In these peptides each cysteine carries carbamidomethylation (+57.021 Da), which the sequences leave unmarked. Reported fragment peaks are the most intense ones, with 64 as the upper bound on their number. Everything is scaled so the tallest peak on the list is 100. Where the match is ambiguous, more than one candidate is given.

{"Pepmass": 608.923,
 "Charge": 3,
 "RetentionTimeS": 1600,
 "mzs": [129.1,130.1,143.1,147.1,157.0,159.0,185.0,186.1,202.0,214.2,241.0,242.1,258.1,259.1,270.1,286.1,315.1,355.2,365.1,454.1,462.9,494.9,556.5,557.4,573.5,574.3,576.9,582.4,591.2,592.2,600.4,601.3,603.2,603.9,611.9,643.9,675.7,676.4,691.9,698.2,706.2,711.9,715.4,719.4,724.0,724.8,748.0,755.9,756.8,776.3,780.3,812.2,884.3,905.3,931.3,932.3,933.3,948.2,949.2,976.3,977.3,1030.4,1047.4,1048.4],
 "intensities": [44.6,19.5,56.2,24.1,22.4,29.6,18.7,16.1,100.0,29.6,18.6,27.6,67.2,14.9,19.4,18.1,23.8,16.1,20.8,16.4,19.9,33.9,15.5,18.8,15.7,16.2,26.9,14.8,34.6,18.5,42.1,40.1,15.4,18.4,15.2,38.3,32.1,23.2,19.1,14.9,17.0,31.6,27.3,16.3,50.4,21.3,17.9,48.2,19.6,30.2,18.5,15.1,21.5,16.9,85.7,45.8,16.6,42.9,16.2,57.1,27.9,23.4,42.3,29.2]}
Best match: SNICGM[Oxidation]VVNQDHCM[Oxidation]K
Est. probability: 0.99
Runners-up: none close
Chemical formula: C70H117N23O26S4 | Theoretical neutral mass: 1823.7423 Da | Intensity explained: 29% | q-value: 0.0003 | Protein match: ShKT domain-containing protein (A0A913YAN4) | Organism: Exaiptasia diaphana | Measured neutral mass: 1823.747 Da | Order not shown by the fragments: S1-N2, G5-V7, N9-Q10, C13-M14
Peak identities: 147.1 = y1+ | 454.1 = y3+ | 591.2 = y4+ | 706.2 = y5+ | 948.2 = y7+ | 1047.4 = y8+ | 675.7 = y11++ | 755.9 = y12++ | 812.2 = y13++ | 202.0 = b2+ | 315.1 = b3+ | 129.1 = y1-H2O+ | 185.0 = b2-NH3+ | 603.2 = prec-H2O+++ | 949.2 = y7+ isotope | 1048.4 = y8+ isotope

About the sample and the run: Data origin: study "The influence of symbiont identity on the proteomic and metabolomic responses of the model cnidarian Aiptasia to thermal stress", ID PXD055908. Sample species: Exaiptasia diaphana. Sample details: material: host tissue fraction (symbionts removed). Protease used: trypsin. Which instrument and fragmentation? Orbitrap Fusion Lumos and HCD. Fragment tolerance: 0.5 m/z.